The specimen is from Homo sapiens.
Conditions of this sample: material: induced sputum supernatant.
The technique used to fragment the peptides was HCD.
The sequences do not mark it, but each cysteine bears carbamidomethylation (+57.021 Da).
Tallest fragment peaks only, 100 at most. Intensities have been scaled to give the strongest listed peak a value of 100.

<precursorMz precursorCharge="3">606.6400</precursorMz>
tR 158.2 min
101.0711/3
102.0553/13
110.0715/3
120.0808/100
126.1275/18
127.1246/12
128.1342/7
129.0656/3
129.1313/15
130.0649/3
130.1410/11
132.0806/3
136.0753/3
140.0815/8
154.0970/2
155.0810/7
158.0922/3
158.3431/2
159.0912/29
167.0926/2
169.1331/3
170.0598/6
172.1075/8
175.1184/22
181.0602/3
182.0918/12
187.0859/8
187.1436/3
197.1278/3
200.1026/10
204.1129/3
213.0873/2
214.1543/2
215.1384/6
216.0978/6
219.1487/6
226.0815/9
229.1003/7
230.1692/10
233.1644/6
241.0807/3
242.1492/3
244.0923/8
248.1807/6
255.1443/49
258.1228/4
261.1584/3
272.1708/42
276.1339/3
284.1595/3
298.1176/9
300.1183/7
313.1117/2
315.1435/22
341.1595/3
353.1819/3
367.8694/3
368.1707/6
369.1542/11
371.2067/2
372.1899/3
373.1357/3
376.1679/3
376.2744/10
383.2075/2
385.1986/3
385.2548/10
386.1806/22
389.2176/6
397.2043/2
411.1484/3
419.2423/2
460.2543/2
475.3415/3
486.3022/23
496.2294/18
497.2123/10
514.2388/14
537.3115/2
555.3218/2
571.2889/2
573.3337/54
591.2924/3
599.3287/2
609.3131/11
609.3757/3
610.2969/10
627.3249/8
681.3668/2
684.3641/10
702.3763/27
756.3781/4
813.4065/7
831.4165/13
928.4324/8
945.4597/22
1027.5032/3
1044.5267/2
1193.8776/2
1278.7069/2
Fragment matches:
- 175.12: y1
- 272.17: y2
- 385.25: y3
- 486.30: y4
- 573.33: y5
- 702.38: y6
- 831.42: y7
- 945.46: y8
- 1044.53: y9
- 200.10: b2
- 386.18: b3
- 514.24: b4
- 627.32: b5
- 158.09: y1-17
- 255.14: y2-17
- 555.32: y5-18
- 684.36: y6-18
- 813.41: y7-18
- 928.43: y8-17
- 1027.50: y9-17
- 182.09: b2-18
- 368.17: b3-18
- 369.15: b3-17
- 496.23: b4-18
- 497.21: b4-17
- 609.31: b5-18
- 610.30: b5-17
- 756.38: b6-18
- 101.07: a1
- 172.11: a2
- 599.33: a5
- 187.14: internal TI-28
- 197.13: internal TI-18
- 214.15: internal QL-28
- 215.14: internal TI
- 216.10: internal NE-28
- 226.08: internal NE-18
- 233.16: internal LF-28
- 242.15: internal QL
- 244.09: internal NE
- 258.12: internal AW
- 261.16: internal LF
- 315.14: internal WQ
- 373.14: internal NEE
- 389.22: internal QLF
- 102.06: Imm-E
- 120.08: Imm-F
- 159.09: Imm-W
Proposed sequence: QAWQLFVNEESTIPR [probable, 90%]
Bonds covered: 13 of 14; Neutral mass: 1816.898 Da; Order not shown by the fragments: Q1-A2